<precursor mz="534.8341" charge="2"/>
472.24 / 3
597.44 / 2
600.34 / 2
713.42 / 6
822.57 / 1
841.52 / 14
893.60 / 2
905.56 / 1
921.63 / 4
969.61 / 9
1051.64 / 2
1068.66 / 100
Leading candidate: VKKLKPQVE
Posterior probability: 90%
Molecular formula: C49H89N13O13 | Share of listed intensity explained: 29% | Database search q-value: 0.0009 | Protein's organism: Caenorhabditis elegans | Observed mass: 1067.654 Da | Residues the ladder does not order: P6-Q7
Ion assignments:
472.24	y(4)
597.44	b(5)
600.34	y(5)
713.42	y(6)
822.57	b(7)
841.52	y(7)
921.63	b(8)
969.61	y(8)

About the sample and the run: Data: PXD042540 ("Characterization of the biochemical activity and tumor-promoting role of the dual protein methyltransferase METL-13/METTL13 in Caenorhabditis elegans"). The sample was taken from Caenorhabditis elegans. The protease here was Glu-C.